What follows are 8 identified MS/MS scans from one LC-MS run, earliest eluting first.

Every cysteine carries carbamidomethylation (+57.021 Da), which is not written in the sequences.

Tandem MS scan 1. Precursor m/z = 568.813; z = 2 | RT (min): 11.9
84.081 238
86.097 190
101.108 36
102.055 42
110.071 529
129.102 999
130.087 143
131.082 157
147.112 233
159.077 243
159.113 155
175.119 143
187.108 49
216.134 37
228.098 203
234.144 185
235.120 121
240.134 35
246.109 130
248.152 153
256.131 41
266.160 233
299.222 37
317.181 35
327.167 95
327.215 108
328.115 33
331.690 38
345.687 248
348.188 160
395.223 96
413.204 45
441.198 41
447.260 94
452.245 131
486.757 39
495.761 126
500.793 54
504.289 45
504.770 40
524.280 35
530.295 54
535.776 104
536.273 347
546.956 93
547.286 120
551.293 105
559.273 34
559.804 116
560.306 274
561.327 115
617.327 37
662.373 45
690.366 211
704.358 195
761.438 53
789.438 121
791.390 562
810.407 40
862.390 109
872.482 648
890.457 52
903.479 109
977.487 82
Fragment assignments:
147.112 → y1 +K
234.144 → y2 +S
348.188 → y3 +N
447.260 → y4 +V
810.407 → y7 +PHE
327.215 → b3 +RGL
561.327 → b5 +PH
690.366 → b6 +E
345.687 → b6^2
789.438 → b7 +V
395.223 → b7^2
903.479 → b8 +N
452.245 → b8^2
495.761 → b9^2 +S
129.102 → y1-18
130.087 → y1-17
216.134 → y2-18
559.273 → y5-17
486.757 → b9-18^2
299.222 → a3
662.373 → a6
761.438 → a7
559.804 → precursor-18^2
560.306 → precursor-17^2
84.081 → K-17 immonium
86.097 → L/I immonium
101.108 → K immonium
102.055 → E immonium
110.071 → H immonium
What it could be:
- RGLPHEVNSK - confident
From protein: NADH dehydrogenase [ubiquinone] 1 alpha subcomplex subunit 10, mitochondrial (100115287, A0A7M6W8E2)
Order not fixed by the main ion series: R1-L3, P4-H5

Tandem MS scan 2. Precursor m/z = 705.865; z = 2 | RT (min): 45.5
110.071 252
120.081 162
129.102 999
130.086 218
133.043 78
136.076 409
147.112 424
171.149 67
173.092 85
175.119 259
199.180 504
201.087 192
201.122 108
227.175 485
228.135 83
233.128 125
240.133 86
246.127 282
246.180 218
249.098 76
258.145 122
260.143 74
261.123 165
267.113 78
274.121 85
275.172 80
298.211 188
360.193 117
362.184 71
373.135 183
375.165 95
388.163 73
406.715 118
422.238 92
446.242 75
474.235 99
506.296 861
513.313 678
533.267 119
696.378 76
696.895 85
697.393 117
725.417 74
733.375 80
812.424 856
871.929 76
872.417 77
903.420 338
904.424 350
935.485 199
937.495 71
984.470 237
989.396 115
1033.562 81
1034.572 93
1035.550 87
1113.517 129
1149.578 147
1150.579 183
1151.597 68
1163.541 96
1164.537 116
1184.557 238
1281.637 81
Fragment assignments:
175.119 → y1 +R
513.313 → y4 +PQL
812.424 → y7 +PSD
406.715 → y7^2
984.470 → y9 +GD
1113.517 → y10 +E
1184.557 → y11 +A
227.175 → b2 +LL
298.211 → b3 +A
199.180 → a2
373.135 → int(AEGD)
What it could be:
- LLAEGDPSDPQLR - confident
From protein: Microtubule-actin cross-linking factor 1 (A0A7M7Q4I4)
Order not fixed by the main ion series: G5-D6, P7-D9, P10-L12

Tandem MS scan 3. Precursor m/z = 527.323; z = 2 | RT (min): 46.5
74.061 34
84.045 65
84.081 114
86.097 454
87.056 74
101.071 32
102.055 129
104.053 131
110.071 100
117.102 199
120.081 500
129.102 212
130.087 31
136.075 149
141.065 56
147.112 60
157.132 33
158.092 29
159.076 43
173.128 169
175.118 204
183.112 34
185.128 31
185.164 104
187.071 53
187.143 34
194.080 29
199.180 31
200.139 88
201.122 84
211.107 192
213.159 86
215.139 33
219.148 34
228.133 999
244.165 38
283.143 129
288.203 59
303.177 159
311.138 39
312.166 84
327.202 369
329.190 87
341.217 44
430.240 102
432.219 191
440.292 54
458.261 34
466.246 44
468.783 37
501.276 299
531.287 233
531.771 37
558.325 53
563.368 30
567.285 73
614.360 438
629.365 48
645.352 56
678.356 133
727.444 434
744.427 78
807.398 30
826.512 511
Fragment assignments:
175.118 → y1 +R
329.190 → y3 +PG
430.240 → y4 +T
501.276 → y5 +A
614.360 → y6 +I
727.444 → y7 +I
826.512 → y8 +V
228.133 → b2 +VQ
327.202 → b3 +V
158.092 → y1-17
312.166 → y3-17
468.783 → y9-18^2
211.107 → b2-17
200.139 → a2
157.132 → int(IA-28)
185.128 → int(IA)
185.164 → int(VI-28)
213.159 → int(VI)
341.217 → int(QVI)
74.061 → T immonium
84.045 → Q-17 immonium
86.097 → L/I immonium
101.071 → Q immonium
What it could be:
- VQVIIATPGR - confident
From protein: RNA helicase (100119050, A0A7M7TBZ7)
Order not fixed by the main ion series: V1-Q2, P8-G9
Probably co-isolated: SLKEVTNEFVEQR/3 at m/z 526.94, with b2 201.122, y2 303.177, y3 432.219, b4 458.261, y4 531.287, y5 678.356, y6 807.398

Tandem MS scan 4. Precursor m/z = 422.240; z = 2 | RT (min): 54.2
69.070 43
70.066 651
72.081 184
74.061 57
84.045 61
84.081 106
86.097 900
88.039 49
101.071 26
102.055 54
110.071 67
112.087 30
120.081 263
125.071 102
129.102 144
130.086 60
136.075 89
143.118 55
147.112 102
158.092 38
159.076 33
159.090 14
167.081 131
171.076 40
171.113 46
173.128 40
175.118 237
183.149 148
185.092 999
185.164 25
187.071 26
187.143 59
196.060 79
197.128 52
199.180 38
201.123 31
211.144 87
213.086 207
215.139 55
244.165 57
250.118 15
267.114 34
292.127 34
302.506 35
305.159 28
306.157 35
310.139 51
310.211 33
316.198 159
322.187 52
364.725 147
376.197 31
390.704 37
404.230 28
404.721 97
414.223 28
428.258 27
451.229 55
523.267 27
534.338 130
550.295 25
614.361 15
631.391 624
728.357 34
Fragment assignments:
175.118 → y1 +R
322.187 → y2 +F
534.338 → y4 +IV
631.391 → y5 +P
316.198 → y5^2
364.725 → y6^2 +P
213.086 → b2 +DP
310.139 → b3 +P
158.092 → y1-17
305.159 → y2-17
404.230 → y3-17
614.361 → y5-17
292.127 → b3-18
88.039 → a1
185.092 → a2
183.149 → int(PI-28)
211.144 → int(PI)
310.211 → int(PIV)
70.066 → P immonium
72.081 → V immonium
86.097 → L/I immonium
112.087 → R-17 immonium
120.081 → F immonium
What it could be:
- DPPIVFR - confident
Order not fixed by the main ion series: I4-V5

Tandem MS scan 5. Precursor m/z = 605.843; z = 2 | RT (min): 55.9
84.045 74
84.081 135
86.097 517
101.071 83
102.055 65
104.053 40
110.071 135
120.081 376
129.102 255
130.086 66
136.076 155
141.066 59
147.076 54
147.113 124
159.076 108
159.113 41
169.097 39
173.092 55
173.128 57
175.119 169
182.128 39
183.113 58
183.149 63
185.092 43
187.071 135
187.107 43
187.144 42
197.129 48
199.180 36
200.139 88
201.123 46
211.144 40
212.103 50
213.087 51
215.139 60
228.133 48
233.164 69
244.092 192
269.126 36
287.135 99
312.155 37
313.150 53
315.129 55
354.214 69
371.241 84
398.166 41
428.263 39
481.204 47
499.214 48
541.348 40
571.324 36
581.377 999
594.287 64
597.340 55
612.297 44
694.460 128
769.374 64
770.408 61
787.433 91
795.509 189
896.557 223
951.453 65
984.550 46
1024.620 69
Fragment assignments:
175.119 → y1 +R
371.241 → y3 +PV
581.377 → y5 +PL
694.460 → y6 +I
795.509 → y7 +T
896.557 → y8 +T
1024.620 → y10 +GA
187.071 → b2 +GE
244.092 → b3 +G
315.129 → b4 +A
354.214 → y3-17
398.166 → b5-18
499.214 → b6-18
612.297 → b7-18
159.076 → a2
287.135 → a4
173.092 → int(AT)
183.149 → int(IP-28)
187.144 → int(TI-28)
197.129 → int(PV)
211.144 → int(IP)
215.139 → int(TI)
84.045 → E-18 immonium
86.097 → L/I immonium
102.055 → E immonium
What it could be:
- GEGATTIPLPVR - confident
Order not fixed by the main ion series: G1-E2, P8-L9, P10-V11

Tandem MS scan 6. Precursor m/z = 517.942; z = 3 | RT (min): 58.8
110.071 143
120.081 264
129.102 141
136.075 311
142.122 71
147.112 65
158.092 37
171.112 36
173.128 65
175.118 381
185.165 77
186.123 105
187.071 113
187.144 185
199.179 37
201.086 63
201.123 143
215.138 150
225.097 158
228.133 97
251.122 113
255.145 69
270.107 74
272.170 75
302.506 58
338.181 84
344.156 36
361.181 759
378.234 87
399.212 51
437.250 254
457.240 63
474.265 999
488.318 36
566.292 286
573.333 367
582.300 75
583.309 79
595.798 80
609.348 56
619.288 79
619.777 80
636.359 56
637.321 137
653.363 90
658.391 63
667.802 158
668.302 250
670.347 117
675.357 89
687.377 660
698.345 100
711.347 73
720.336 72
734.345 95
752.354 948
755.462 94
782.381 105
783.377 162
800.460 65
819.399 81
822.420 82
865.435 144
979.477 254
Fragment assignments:
175.118 → y1 +R
361.181 → y3 +GE
474.265 → y4 +L
573.333 → y5 +V
687.377 → y6 +N
800.460 → y7 +I
225.097 → b2 +HS
338.181 → b3 +L
437.250 → b4 +V
566.292 → b5 +E
637.321 → b6 +A
752.354 → b7 +D
865.435 → b8 +I
979.477 → b9 +N
158.092 → y1-17
344.156 → y3-17
457.240 → y4-17
670.347 → y6-17
734.345 → b7-18
171.112 → int(LG)
173.128 → int(SL-28)
187.071 → int(AD)
201.086 → int(EA)
201.123 → int(SL)
228.133 → int(IN)
110.071 → H immonium
What it could be:
- HSLVEADINVLGER - confident
Order not fixed by the main ion series: H1-S2, G12-E13

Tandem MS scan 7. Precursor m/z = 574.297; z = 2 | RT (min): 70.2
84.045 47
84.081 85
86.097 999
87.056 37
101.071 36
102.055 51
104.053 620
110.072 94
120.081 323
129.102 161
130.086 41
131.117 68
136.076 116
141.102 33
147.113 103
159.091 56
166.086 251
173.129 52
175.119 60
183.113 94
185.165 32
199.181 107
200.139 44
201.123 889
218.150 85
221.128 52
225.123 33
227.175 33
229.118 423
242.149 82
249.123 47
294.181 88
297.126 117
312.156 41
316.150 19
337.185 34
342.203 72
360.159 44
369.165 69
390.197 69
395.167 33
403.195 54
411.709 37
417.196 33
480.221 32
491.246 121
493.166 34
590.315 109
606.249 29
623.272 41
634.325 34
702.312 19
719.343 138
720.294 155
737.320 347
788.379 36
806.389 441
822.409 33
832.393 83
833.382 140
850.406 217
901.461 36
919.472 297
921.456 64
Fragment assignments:
147.113 → y1 +K
218.150 → y2 +A
390.197 → y4 +GD
491.246 → y5 +T
590.315 → y6 +V
806.389 → y8 +SE
919.472 → y9 +L
229.118 → b2 +DI
342.203 → b3 +L
129.102 → y1-18
130.086 → y1-17
200.139 → y2-18
316.150 → y3-17
788.379 → y8-18
901.461 → y9-18
201.123 → a2
199.181 → int(IL-28)
227.175 → int(IL)
417.196 → int(SEVT)
84.045 → E-18 immonium
84.081 → K-17 immonium
86.097 → L/I immonium
102.055 → E immonium
What it could be:
- DILSEVTGDAK - confident
Order not fixed by the main ion series: D1-I2, S4-E5, G8-D9

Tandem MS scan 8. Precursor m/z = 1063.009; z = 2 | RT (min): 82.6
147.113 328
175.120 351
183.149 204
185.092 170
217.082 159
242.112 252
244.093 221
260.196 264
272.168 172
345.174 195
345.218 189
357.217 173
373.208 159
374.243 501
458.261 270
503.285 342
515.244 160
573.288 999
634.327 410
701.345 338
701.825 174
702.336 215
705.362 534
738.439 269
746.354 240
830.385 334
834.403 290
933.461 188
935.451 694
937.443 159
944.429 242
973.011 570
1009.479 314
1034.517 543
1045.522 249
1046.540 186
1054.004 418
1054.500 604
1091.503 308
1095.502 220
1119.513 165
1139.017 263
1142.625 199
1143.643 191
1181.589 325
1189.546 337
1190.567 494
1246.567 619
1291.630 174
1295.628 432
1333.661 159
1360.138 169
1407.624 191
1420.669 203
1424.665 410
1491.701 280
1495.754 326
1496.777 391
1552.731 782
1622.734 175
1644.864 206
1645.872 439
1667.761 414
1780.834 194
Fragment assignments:
147.113 → y1 +K
260.196 → y2 +I
374.243 → y3 +N
503.285 → y4 +E
634.327 → y5 +M
705.362 → y6 +A
834.403 → y7 +E
935.451 → y8 +T
1034.517 → y9 +V
1181.589 → y10 +F
1295.628 → y11 +N
1424.665 → y12 +E
1552.731 → y14 +GA
1667.761 → y15 +D
1780.834 → y16 +L
345.174 → b3 +KSE
458.261 → b4 +L
573.288 → b5 +D
701.345 → b7 +GA
830.385 → b8 +E
944.429 → b9 +N
1091.503 → b10 +F
1190.567 → b11 +V
1291.630 → b12 +T
1420.669 → b13 +E
1491.701 → b14 +A
746.354 → b14^2
1622.734 → b15 +M
357.217 → y3-17
1407.624 → y12-17
701.825 → b13-18^2
1054.004 → precursor-18^2
1054.500 → precursor-17^2
217.082 → int(SE)
244.093 → int(EN)
What it could be:
- KSELDGAENFVTEAMENIK - confident
Order not fixed by the main ion series: K1-E3, G6-A7

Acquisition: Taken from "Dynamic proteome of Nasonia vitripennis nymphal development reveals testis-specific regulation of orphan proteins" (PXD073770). This sample is of Nasonia vitripennis origin. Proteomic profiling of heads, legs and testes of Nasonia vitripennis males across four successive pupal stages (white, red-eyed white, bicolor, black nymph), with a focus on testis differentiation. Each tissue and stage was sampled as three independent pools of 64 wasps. Cleaved with trypsin. Tandem mass spectra were obtained on Q Exactive HF.